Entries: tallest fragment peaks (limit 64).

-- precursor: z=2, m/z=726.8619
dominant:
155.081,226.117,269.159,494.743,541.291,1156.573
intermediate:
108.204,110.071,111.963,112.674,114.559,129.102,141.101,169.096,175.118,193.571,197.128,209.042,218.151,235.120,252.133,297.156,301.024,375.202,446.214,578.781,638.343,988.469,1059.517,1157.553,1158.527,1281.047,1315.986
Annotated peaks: y1 +R 175.118; y7^2 446.214; y8 +P 988.469; y8^2 494.743; y9 +A 1059.517; y10 +P 1156.573; y10^2 578.781; b2 +GP 155.081; b3 +A 226.117; b4 +A 297.156; a4 269.159; internal PA-CO 141.101; internal PA 169.096; imm(H) 110.071
Assignment: GPAAPAPHETVYSR 99%
Mods: none | Explained intensity: 60% | Bond coverage: 7 of 13 | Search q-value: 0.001 | Organism: Nitrospira moscoviensis

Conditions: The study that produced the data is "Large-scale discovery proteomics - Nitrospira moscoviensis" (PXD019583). Organism(s): Nitrospira moscoviensis. Sample conditions: run type: fraction series; strain: M-1; genome: NZ_CP011801.1; material: cells; medium: NOB mineral salts medium with nitrite; setting: membrane bioreactor, steady state; extract: soluble protein fraction, high pH reversed-phase fractionated; fraction: high pH fraction 3. Proteins were cut into peptides with trypsin. The measurements were made on Q Exactive.